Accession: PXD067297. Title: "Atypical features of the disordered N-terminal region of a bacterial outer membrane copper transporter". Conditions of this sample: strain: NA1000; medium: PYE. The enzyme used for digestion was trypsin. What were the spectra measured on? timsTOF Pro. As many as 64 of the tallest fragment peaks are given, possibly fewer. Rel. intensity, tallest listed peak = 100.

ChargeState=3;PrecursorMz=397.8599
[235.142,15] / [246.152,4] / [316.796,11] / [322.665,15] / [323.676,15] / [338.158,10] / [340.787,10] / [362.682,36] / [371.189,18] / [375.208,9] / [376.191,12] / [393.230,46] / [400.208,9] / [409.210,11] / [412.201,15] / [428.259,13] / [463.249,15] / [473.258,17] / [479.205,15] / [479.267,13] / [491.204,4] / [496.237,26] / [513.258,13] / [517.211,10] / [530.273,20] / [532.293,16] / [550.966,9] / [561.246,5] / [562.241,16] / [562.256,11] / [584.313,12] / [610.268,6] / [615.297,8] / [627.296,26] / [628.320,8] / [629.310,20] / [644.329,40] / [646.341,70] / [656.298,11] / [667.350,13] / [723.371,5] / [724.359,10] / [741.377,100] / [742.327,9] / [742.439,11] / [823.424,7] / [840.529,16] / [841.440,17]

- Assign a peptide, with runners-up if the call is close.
  MGYVPNHFAR [0.99]

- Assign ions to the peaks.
  246.152 → y2
322.665 → y5^2
362.682 → y6-NH3^2
371.189 → y6^2
376.191 → y3-NH3
393.230 → y3
513.258 → y4-NH3
530.273 → y4
627.296 → y5-NH3
644.329 → y5
724.359 → y6-NH3
741.377 → y6
823.424 → y7-NH3

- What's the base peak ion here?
  Ion: y6. m/z: 741.377. Corresponds to the last 6 residues (PNHFAR), charge 1+.

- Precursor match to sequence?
  The m/z calculates to 397.8624, so the error is -6.4 ppm.

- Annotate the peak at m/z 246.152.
  m/z 246.152 is due to y2, that is, the last 2 residues (AR), charge 1+.